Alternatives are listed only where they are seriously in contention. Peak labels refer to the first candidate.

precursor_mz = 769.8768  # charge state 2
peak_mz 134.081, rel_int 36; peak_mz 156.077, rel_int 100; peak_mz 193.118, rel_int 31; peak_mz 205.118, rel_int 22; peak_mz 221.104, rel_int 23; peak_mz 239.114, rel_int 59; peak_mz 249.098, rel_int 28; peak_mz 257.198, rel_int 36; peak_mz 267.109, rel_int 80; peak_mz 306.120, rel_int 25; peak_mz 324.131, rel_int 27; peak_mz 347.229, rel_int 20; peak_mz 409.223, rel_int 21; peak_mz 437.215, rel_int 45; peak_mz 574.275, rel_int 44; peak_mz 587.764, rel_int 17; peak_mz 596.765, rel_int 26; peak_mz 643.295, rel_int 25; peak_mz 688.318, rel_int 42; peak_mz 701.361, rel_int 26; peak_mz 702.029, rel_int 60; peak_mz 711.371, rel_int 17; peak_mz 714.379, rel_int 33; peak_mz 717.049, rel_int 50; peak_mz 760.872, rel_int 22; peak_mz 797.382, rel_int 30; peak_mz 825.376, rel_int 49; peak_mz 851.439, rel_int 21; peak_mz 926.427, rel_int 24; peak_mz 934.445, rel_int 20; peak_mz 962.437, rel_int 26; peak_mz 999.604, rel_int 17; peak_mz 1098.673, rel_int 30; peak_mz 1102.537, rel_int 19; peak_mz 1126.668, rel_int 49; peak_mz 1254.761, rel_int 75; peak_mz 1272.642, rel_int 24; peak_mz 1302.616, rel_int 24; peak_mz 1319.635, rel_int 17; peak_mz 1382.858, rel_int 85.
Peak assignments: 347.229 = y3 +KSL, 714.379 = y6 +HTE, 851.439 = y7 +H, 1102.537 = y9 +HN, 1272.642 = y11 +GL, 267.109 = b2 +HE, 324.131 = b3 +G, 437.215 = b4 +L, 574.275 = b5 +H, 688.318 = b6 +N, 825.376 = b7 +H, 962.437 = b8 +H, 596.765 = b10^2 +TE, 249.098 = b2-H2O, 306.120 = b3-H2O, 587.764 = b10-H2O^2, 1302.616 = b11-H2O, 239.114 = a2, 409.223 = a4, 797.382 = a7, 934.445 = a8, 760.872 = prec-H2O^2
Candidate: HEGLHNHHTEKSL, probability 99%
Mass error: +0.3 ppm
Observed mass: 1537.739 Da
Stretches of unproven order: H1-E2, T9-E10, K11-L13

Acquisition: Biological source: Caenorhabditis elegans. The sample: strain: syp-4::ha(ie29); gfp::cosa-1(meIs8); genotype: HA-tagged SYP-4, GFP-tagged COSA-1; material: meiotic nuclei from germline; time: young adult (48 hours after L1); medium: peptone-enriched nematode growth medium with E. coli OP50; treatment: bait: anti-HA antibody (SYP-4::HA); extract: anti-HA immunoprecipitation, in-gel digestion. Proteins were proteolysed with chymotrypsin.